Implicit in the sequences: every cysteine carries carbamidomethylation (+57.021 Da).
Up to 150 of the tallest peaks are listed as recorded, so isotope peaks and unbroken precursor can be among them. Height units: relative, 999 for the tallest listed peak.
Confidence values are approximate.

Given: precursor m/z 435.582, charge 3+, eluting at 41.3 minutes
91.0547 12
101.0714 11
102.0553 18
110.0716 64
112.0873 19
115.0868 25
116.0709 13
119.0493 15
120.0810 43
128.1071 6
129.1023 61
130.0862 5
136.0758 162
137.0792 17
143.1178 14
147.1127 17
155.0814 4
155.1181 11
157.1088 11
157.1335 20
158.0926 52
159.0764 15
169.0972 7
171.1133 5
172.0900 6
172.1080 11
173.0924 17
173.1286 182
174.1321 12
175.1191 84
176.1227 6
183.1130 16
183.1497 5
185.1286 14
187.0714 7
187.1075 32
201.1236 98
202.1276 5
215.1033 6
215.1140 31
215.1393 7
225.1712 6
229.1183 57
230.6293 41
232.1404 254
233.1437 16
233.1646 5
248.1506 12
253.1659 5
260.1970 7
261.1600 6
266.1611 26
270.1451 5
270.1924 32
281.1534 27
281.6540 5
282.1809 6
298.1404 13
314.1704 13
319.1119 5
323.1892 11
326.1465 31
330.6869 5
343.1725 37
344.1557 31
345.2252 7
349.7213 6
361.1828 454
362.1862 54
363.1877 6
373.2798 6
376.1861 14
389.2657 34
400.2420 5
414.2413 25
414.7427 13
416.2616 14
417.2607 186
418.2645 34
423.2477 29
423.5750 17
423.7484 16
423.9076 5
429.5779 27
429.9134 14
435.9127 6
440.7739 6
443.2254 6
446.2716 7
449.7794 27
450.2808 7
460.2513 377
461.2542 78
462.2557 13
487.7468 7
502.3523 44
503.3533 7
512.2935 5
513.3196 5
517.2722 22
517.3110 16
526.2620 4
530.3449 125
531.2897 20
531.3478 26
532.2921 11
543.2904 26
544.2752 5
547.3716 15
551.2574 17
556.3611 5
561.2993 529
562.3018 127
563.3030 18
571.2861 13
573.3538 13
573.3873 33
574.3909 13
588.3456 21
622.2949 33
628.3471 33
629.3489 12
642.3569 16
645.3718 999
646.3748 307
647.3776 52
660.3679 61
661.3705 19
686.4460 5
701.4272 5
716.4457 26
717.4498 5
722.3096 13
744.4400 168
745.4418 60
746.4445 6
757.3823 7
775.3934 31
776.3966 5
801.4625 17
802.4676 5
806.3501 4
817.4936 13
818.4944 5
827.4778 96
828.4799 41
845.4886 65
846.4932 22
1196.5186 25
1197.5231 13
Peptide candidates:
- RLFLDVTVEGR [almost certain, 99%]
PTMs: none | Monoisotopic mass: 1303.7248 Da | Matched intensity: 83% | Backbone bonds with an ion: 9 of 10 | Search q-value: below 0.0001 | Protein match: Large ribosomal RNA subunit accumulation protein YceD (H16_A2572, Q0K8L6) | Residues: 73-83 | Protein's organism: Cupriavidus necator
Explained peaks:
* 102.0553 = E immonium
* 112.0873 = R-NH3 immonium
* 120.0810 = F immonium
* 157.1088 = y1-H2O
* 158.0926 = y1-NH3
* 159.0764 = EG-CO internal
* 172.0900 = y3-H2O++
* 173.1286 = VT-CO internal
* 174.1321 = VT-CO internal M+1
* 175.1191 = y1
* 176.1227 = y1 M+1
* 183.1130 = VT-H2O internal
* 187.0714 = EG internal
* 187.1075 = DV-CO internal
* 201.1236 = VT internal
* 202.1276 = VT internal M+1
* 215.1033 = DV internal
* 215.1140 = y2-NH3
* 229.1183 = LD internal
* 230.6293 = y4++
* 232.1404 = y2
* 233.1437 = y2 M+1
* 233.1646 = LF-CO internal
* 253.1659 = b2-NH3
* 261.1600 = LF internal
* 270.1924 = b2
* 281.1534 = y5++
* 281.6540 = y5++ M+1
* 323.1892 = b5++
* 330.6869 = y6++
* 343.1725 = y3-H2O
* 344.1557 = y3-NH3
* 361.1828 = y3
* 362.1862 = y3 M+1
* 363.1877 = y3 M+2
* 376.1861 = FLD internal
* 389.2657 = a3
* 414.2413 = b7-H2O++
* 414.7427 = b7-H2O++ M+1
* 417.2607 = b3
* 418.2645 = b3 M+1
* 423.2477 = b7++
* 423.7484 = b7++ M+1
* 429.5779 = prec-H2O+++
* 429.9134 = prec-H2O+++ M+1
* 443.2254 = y4-NH3
* 460.2513 = y4
* 461.2542 = y4 M+1
* 462.2557 = y4 M+2
* 502.3523 = a4
* 503.3533 = a4 M+1
* 513.3196 = b4-NH3
* 530.3449 = b4
* 531.3478 = b4 M+1
* 543.2904 = y5-H2O
* 544.2752 = y5-NH3
* 561.2993 = y5
* 562.3018 = y5 M+1
* 563.3030 = y5 M+2
* 628.3471 = b5-NH3
* 629.3489 = b5-NH3 M+1
* 642.3569 = y6-H2O
* 645.3718 = b5
* 646.3748 = b5 M+1
* 647.3776 = b5 M+2
* 660.3679 = y6
* 661.3705 = y6 M+1
* 716.4457 = a6
* 717.4498 = a6 M+1
* 744.4400 = b6
* 745.4418 = b6 M+1
* 746.4445 = b6 M+2
* 757.3823 = y7-H2O
* 775.3934 = y7
* 776.3966 = y7 M+1
* 817.4936 = a7
* 818.4944 = a7 M+1
* 827.4778 = b7-H2O
* 828.4799 = b7-H2O M+1
* 845.4886 = b7
* 846.4932 = b7 M+1

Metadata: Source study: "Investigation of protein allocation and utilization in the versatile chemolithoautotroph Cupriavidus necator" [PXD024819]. Sample from Cupriavidus necator H16. Conditions of this sample: strain: H16 (DSM 428); genome: GCA_000009285.2; material: whole cells; setting: chemostat steady state; medium: minimal medium, ammonium limitation (fructose carbon source); dilution rate: 0.20 per hour. The proteins underwent trypsin digestion. Measured on Q Exactive HF (HCD).